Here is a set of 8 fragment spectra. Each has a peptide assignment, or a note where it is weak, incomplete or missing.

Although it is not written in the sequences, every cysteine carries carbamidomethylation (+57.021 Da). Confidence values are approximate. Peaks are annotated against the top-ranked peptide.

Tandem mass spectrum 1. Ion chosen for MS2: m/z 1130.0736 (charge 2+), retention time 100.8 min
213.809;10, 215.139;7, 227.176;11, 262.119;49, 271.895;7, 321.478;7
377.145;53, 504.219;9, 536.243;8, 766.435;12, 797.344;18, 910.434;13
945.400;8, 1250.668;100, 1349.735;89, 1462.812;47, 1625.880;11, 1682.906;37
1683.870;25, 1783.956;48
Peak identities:
227.176: int. LL
262.119: b2
377.145: b3
766.435: y6
797.344: b7
910.434: b8
1250.668: y11
1349.735: y12
1462.812: y13
1625.880: y14
1682.906: y15
1783.956: y16
Rank 1: NFDVTGYIVGANIETYLLEK 90%
Order taken from the database: N1-F2, G10-E14, T15-K20

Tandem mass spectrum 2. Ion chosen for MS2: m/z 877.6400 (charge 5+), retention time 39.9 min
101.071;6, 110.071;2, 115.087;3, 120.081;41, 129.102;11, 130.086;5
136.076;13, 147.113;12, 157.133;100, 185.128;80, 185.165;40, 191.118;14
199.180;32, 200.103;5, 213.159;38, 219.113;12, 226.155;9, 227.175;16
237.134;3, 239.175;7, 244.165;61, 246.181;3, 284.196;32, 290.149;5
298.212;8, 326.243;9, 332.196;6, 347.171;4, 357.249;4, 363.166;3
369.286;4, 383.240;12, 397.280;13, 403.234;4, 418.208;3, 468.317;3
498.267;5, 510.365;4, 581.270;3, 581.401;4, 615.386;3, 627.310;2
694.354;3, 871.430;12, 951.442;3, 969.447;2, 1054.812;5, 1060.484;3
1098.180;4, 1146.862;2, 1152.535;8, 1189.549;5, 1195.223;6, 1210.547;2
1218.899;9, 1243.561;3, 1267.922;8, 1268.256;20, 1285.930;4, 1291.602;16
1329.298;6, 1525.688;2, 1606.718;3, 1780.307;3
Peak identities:
101.071: Q immonium
110.071: H immonium
120.081: F immonium
136.076: Y immonium
157.133: a2
185.128: b2
185.165: int. LV-CO
191.118: int. AF-CO
199.180: int. LI-CO
200.103: int. AQ
213.159: int. LV
219.113: int. AF
227.175: int. LI
237.134: int. HV
284.196: b3
290.149: int. AFA
298.212: int. LIA
326.243: int. LVL
332.196: int. IAF
347.171: int. FAQ
363.166: int. AQY
369.286: a4
397.280: b4
403.234: int. IAFA
418.208: int. AFAQ
510.365: b5
581.401: b6
1268.256: y32+++
Rank 1: ALVLIAFAQYLQQCPFEDHVKLVNEVTEFAKTCVADES as its M+1 isotope 55%

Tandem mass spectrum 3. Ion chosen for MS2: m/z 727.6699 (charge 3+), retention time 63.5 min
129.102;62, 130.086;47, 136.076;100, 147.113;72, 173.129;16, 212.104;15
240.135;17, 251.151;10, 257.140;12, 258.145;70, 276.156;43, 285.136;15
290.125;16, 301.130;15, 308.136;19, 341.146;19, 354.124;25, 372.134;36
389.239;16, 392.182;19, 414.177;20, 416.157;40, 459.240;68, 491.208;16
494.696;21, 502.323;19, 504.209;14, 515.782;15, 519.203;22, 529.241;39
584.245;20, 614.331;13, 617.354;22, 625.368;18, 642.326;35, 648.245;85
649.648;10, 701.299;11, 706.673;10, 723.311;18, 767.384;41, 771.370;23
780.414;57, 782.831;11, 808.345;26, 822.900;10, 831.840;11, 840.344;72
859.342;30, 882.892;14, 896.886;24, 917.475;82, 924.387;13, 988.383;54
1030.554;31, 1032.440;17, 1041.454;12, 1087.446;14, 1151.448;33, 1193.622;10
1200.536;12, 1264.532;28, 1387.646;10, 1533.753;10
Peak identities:
129.102: y1-H2O
130.086: y1-NH3
136.076: Y immonium
147.113: y1
212.104: int. PN
251.151: int. IH
257.140: int. HF-CO
258.145: y2-H2O
276.156: y2
285.136: int. HF
301.130: int. HY
308.136: b3-CH4SO
341.146: int. EPN
354.124: b3-H2O
372.134: b3
389.239: y3
392.182: int. YDL
414.177: int. HFE
416.157: int. HYD
459.240: y7++
491.208: a4
494.696: b8++
502.323: y4
504.209: int. PNEY
515.782: y8++
519.203: b4
529.241: int. IHYD
584.245: b5-CH4SO
617.354: y5
648.245: b5
649.648: y15+++
701.299: b11++
767.384: y12++
780.414: y6
782.831: b12++
822.900: y13-H2O++
840.344: b13++
859.342: b7
896.886: b14++
917.475: y7
924.387: b8-CH4SO
988.383: b8
1030.554: y8
1087.446: b9-CH4SO
1151.448: b9
1193.622: y9
1200.536: b10-CH4SO
1264.532: b10
1533.753: y12
Rank 1: M[Oxidation]SHFEPNEYIHYDLLEK 99%
Taxon: Homo sapiens
Order taken from the database: M1-S2, P6-N7

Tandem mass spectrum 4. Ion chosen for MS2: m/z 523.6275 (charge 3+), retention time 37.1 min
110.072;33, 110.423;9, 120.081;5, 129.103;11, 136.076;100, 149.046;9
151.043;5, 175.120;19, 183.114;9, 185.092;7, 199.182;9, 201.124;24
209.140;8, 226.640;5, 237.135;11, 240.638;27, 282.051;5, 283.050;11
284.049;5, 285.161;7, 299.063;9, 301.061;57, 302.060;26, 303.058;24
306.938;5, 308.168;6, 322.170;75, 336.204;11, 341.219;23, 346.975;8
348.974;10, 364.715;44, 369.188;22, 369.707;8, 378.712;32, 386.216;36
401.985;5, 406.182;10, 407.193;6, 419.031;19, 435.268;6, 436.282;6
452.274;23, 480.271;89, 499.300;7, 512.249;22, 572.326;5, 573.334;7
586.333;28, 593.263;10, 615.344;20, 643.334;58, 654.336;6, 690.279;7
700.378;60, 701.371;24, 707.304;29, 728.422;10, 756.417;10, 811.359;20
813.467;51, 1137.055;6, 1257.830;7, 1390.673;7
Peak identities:
110.072: H immonium
136.076: Y immonium
175.120: y1
183.114: int. SL-H2O
201.124: int. SL
240.638: b4++
322.170: b5++
341.219: int. IIN
369.188: y3-NH3
369.707: b6-H2O++
378.712: b6++
386.216: y3
452.274: a4
480.271: b4
499.300: y4
586.333: y5
643.334: b5
700.378: y6
728.422: a6
756.417: b6
813.467: y7
Rank 1: RVSHYIINSLPNR 99%
Taxon: Homo sapiens
Order taken from the database: R1-H4, P11-N12

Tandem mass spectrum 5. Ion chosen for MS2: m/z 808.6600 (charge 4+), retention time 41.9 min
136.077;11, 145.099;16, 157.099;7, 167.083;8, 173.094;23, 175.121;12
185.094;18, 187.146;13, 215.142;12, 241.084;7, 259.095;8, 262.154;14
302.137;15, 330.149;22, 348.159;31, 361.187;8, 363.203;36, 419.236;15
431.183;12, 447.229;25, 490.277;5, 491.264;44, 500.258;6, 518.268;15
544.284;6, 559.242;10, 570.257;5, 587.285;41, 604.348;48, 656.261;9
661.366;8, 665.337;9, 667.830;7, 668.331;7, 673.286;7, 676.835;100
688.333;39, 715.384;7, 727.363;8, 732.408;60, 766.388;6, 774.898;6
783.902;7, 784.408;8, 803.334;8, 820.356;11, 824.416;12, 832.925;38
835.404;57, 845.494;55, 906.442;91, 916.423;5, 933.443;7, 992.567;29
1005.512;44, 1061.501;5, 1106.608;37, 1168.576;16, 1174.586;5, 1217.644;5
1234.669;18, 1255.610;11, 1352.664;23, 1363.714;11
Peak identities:
136.077: Y immonium
175.121: y1
330.149: int. PSY-H2O
348.159: int. PSY
361.187: y3
419.236: int. VAFT
447.229: int. PSYV
518.268: int. PSYVA
570.257: y5-NH3
587.285: y5
665.337: int. PSYVAF
667.830: y12-H2O++
668.331: y12-H2O++ M+1
676.835: y12++
688.333: y6
727.363: y13++
774.898: y14-H2O++
783.902: y14++
784.408: y14++ M+1
835.404: y7
906.442: y8
1005.512: y9
1168.576: y10
1255.610: y11
1352.664: y12
Rank 1: KNGRVEIIANDQGNRITPSYVAFTPEGER 90%
Taxon: Homo sapiens
Order taken from the database: K1-R15, P25-E26, G27-E28

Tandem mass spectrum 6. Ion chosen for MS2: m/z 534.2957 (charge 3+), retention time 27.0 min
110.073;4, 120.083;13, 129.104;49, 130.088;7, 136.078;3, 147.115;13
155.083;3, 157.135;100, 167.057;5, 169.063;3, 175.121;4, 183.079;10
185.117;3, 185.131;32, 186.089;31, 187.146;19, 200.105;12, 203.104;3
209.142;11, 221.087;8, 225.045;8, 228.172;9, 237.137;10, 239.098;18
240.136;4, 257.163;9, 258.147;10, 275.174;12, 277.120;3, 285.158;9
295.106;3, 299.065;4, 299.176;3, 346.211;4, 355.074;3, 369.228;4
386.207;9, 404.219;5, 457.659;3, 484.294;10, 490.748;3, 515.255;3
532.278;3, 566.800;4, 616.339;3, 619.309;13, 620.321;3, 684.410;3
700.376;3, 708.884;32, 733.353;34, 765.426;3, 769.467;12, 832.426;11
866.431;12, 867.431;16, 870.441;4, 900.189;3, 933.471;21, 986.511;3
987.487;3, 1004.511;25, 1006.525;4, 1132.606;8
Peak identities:
129.104: y1-H2O
130.088: y1-NH3
147.115: y1
257.163: y2-H2O
258.147: y2-NH3
275.174: y2
386.207: y3-H2O
404.219: y3
515.255: y4-NH3
532.278: y4
619.309: y5
733.353: y6
832.426: y7
933.471: y8
986.511: y9-H2O
987.487: y9-NH3
1004.511: y9
Rank 1: [Carbamyl]-KRIRATVNSQEQK 90%
Order taken from the database: K1-R4

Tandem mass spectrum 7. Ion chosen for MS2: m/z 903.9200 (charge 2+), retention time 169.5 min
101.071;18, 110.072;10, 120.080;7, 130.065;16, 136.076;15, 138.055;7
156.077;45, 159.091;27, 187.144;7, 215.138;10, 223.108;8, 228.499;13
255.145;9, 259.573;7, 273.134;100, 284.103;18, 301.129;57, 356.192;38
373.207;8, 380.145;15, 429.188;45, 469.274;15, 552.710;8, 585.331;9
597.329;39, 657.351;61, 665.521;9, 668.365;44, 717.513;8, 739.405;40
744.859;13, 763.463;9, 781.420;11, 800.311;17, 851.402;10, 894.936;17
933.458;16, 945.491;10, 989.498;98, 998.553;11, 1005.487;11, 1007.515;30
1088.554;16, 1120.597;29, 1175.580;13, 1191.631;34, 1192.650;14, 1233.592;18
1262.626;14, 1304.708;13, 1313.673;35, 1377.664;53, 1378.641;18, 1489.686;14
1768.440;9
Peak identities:
101.071: Q immonium
110.072: H immonium
136.076: Y immonium
156.077: y1
159.091: W immonium
187.144: int. LT-CO
215.138: int. LT
255.145: y2
273.134: a2
284.103: b2-NH3
301.129: b2
356.192: y3
429.188: b3
469.274: y4
597.329: y6
668.365: y7
739.405: y8
744.859: y15-NH3++
800.311: b7-NH3
989.498: y10
1088.554: y11
1175.580: y12
1262.626: y13
1377.664: y14
Rank 1: NWQDSSVSYAAGALTVH as its M+1 isotope 85%
Taxon: Homo sapiens
Order taken from the database: N1-W2, S8-Y9, G12-A13

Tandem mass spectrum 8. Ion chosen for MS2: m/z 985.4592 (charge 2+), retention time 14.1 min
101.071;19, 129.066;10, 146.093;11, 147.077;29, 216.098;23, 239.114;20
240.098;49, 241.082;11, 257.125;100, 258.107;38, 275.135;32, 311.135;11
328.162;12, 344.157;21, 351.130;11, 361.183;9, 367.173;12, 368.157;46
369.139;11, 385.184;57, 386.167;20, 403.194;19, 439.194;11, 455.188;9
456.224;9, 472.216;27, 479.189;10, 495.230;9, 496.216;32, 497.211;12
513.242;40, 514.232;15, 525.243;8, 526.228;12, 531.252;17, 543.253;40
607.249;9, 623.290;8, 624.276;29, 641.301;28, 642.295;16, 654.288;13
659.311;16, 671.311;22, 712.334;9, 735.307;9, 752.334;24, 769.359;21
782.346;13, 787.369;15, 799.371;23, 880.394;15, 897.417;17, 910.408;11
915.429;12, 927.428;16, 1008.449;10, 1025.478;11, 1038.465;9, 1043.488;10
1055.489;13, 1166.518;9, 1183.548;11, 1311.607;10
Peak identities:
101.071: Q immonium
129.066: y1-H2O
147.077: y1
257.125: y2-H2O
258.107: y2-NH3
275.135: y2
344.157: int. SQQ
385.184: y3-H2O
386.167: y3-NH3
403.194: y3
472.216: int. SQQQ
513.242: y4-H2O
525.243: b5-H2O
526.228: b5-NH3
531.252: y4
543.253: b5
654.288: b6-NH3
659.311: y5
671.311: b6
782.346: b7-NH3
787.369: y6
799.371: b7
910.408: b8-NH3
915.429: y7
927.428: b8
1038.465: b9-NH3
1043.488: y8
1055.489: b9
1166.518: b10-NH3
1183.548: b10
1311.607: b11
Rank 1: ASQQQQQQQQQQQQQQ 65%; else QASQQQQQQQQQQQQQ 20%
The fragments do not clearly separate these candidates.

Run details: The sample under study is from Homo sapiens. For these spectra the fragmentation method was HCD.